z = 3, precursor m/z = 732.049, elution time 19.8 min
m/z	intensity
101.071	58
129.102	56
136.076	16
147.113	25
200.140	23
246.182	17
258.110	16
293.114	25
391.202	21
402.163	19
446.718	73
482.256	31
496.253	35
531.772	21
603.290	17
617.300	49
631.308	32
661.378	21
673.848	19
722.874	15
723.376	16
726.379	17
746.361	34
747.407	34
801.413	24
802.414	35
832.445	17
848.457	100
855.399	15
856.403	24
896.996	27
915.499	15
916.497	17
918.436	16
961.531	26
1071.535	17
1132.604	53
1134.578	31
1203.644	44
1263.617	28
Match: GSQEPKHQVAGNITMEQIVK, probability 0.99
Chemical formula: C93H156N28O31S
Cleavages seen: 10 of 19
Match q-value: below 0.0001
Species: Methanococcus maripaludis
Stretches of unproven order: G1-E4, P5-Q8, G11-N12, M15-Q17
Annotation: Imm-Q 101.071; y1-H2O 129.102; y1 147.113; y2 246.182; QE internal 258.110; b4 402.163; b8++ 446.718; b9++ 496.253; b10++ 531.772; b12++ 617.300; PKHQVA internal 661.378; b13++ 673.848; precursor-NH3+++ 726.379; b7-H2O 746.361; y6 747.407; y7 848.457; y16++ 896.996; b17++ 918.436; y8 961.531; y10 1132.604; y11 1203.644

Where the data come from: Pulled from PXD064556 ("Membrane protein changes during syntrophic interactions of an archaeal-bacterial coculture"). Organisms in this study: Nitratidesulfovibrio vulgaris str. Hildenborough and Methanococcus maripaludis S2. The sample: treatment: monoculture; material: whole cells; medium: CCMA medium, anaerobic, 37 °C; time: stationary phase. Digested with trypsin. The fragmentation method was HCD, and the measurements were made on Orbitrap Exploris 480.